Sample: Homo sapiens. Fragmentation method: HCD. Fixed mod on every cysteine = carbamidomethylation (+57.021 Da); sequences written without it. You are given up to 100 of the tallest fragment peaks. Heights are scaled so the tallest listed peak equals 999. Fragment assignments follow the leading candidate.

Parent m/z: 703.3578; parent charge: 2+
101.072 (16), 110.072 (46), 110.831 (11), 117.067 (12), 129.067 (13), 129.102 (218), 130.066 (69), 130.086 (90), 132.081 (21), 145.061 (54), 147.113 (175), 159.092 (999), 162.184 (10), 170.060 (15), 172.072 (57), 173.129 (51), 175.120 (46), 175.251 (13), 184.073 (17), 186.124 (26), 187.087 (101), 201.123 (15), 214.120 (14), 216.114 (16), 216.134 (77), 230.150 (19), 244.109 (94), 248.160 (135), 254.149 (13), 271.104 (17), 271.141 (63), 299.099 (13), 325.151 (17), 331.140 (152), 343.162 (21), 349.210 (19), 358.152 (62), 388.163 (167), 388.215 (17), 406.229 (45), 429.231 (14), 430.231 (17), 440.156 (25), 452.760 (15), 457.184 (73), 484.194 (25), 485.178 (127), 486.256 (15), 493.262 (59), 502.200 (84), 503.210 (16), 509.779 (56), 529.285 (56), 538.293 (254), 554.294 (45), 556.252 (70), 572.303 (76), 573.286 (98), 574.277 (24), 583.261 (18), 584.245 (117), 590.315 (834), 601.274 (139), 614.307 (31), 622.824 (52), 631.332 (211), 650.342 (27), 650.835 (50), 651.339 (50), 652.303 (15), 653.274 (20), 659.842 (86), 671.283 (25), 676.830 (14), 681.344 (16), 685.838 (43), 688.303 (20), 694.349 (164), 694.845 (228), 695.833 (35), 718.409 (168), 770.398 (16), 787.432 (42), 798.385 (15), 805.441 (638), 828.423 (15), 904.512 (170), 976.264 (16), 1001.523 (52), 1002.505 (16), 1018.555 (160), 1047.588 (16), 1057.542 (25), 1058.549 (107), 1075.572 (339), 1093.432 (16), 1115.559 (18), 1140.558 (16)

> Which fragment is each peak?
147.113 [y1+]; 248.160 [y2+]; 349.210 [y3+]; 406.229 [y4+]; 493.262 [y5+]; 590.315 [y6+]; 718.409 [y7+]; 805.441 [y8+]; 904.512 [y9+]; 452.760 [y9++]; 1018.555 [y10+]; 509.779 [y10++]; 1075.572 [y11+]; 538.293 [y11++]; 631.332 [y12++]; 659.842 [y13++]; 145.061 [b2+]; 331.140 [b3+]; 388.163 [b4+]; 502.200 [b5+]; 601.274 [b6+]; 688.303 [b7+]; 129.102 [y1-H2O+]; 130.086 [y1-NH3+]; 230.150 [y2-H2O+]; 388.215 [y4-H2O+]; 572.303 [y6-H2O+]; 573.286 [y6-NH3+]; 787.432 [y8-H2O+]; 1001.523 [y10-NH3+]; 1058.549 [y11-NH3+]; 529.285 [y11-H2O++]; 622.824 [y12-NH3++]; 650.835 [y13-H2O++]; 484.194 [b5-H2O+]; 485.178 [b5-NH3+]; 583.261 [b6-H2O+]; 584.245 [b6-NH3+]; 671.283 [b7-NH3+]; 798.385 [b8-H2O+]; 1140.558 [b12-H2O+]; 117.067 [a2+]; 694.349 [precursor-H2O++]; 694.845 [precursor-NH3++]; 172.072 [internal GN]; 186.124 [internal NV-CO]; 214.120 [internal NV]; 216.114 [internal GW-CO]; 216.134 [internal SK]; 244.109 [internal GW]; 271.141 [internal GNV]; 343.162 [internal PSGT]; 358.152 [internal WGN]; 159.092 [imm(W)]; 651.339 [y13-H2O++ 13C]

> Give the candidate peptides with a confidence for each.
SGWGNVSKPSGTTK (99%)

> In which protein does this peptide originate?
GRB10-interacting GYF protein 2 (GIGYF2, Q6Y7W6), residues 987 to 1000.

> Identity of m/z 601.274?
m/z 601.274: b6+, the first 6 residues (SGWGNV), charge 1+.

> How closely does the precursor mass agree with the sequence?
The m/z calculates to 703.3571, so the error is +0.9 ppm.

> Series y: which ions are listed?
y1, y2, y3, y4, y5, y6, y7, y8, y9, y10, y11, y12 and y13.